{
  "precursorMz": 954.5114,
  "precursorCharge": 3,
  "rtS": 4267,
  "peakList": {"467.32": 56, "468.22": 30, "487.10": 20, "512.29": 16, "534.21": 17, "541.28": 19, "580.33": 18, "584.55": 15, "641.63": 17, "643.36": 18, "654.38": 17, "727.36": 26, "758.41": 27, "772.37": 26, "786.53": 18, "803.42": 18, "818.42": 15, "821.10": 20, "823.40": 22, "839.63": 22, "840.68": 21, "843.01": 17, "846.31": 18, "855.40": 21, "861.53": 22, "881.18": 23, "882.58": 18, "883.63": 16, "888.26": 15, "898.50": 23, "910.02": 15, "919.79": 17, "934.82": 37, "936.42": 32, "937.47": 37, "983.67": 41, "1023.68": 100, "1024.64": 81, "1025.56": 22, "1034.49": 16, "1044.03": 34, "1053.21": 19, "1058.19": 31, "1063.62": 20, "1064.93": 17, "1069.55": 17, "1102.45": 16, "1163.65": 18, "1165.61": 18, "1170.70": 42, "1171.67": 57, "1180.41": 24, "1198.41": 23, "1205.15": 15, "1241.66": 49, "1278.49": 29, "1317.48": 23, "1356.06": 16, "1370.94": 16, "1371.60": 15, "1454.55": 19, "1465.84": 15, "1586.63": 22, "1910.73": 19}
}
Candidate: AGLSLK[Label:13C(6)]DMDLIDVNEAFAPQFLSVQK[Label:13C(6)]
Confidence: 0.90
PTMs: a heavy SILAC label on K6 and a heavy SILAC label on K26
Theoretical neutral mass: 2860.5083 Da
Cleavages seen: 9 of 25
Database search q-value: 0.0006
Source protein: 3-ketoacyl-CoA thiolase, mitochondrial (Acaa2, Q8BWT1)
Position in protein: 307-332
Organism: Mus musculus
Measured neutral mass: 2860.512 Da
Order not shown by the fragments: A1-D9, D12-E15, A18-P19, S23-K26
Peak annotations: 467.32 is y4; 580.33 is y5; 727.36 is y6; 855.40 is y7; 1023.68 is y9; 512.29 is y9²⁺; 1170.70 is y10; 1241.66 is y11; 937.47 is b9; 1163.65 is b11; 846.31 is b16²⁺; 1198.41 is b22²⁺; 1024.64 is y9+i

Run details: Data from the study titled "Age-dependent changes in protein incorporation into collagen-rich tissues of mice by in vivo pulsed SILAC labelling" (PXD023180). Sample organism: Mus musculus. Recorded for this sample: treatment: pulsed SILAC heavy lysine diet. Protease for the digest: trypsin. Fragmentation = CID. Expect fragment mass errors of up to 0.5 m/z.